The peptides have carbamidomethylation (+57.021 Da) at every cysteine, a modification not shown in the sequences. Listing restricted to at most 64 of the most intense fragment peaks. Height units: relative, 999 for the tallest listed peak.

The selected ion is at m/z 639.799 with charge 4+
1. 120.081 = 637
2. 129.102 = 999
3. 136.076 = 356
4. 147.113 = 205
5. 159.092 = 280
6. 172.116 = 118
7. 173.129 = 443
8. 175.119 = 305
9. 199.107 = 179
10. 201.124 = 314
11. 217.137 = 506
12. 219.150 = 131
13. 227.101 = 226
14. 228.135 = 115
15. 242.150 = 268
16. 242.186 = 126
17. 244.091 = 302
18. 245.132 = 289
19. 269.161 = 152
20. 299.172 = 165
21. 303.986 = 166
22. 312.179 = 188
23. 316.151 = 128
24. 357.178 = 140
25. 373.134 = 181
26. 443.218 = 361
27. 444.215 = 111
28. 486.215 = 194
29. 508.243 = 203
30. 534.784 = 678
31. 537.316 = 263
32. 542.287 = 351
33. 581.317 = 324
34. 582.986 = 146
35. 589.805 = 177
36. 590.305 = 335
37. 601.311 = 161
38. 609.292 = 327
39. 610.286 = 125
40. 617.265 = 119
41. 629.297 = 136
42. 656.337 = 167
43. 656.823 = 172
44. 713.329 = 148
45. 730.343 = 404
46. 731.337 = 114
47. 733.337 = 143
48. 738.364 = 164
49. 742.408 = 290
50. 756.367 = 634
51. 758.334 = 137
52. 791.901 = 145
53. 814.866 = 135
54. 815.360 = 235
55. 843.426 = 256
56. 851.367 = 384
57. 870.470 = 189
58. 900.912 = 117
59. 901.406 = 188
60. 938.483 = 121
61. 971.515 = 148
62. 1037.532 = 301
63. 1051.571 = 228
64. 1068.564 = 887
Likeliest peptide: IKWGDAGAEYVVESTGVFTTMEK with a calcium ion in place of two protons (+37.947 Da); the site is not settled (40%)
Assignments:
- 120.081: immonium F
- 129.102: y1-H2O
- 136.076: immonium Y
- 147.113: y1
- 159.092: immonium W
- 242.186: b2
- 244.091: internal GDA
- 508.243: y4
- 609.292: y5
- 733.337: y13++
- 756.367: y6
- 814.866: y14++
- 851.367: b16++
- 900.912: b17++
- 901.406: b17++ M+1

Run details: The origin of the sample is Homo sapiens. Cleaved with trypsin. The spectra come from Q Exactive HF, and fragmentation was by HCD.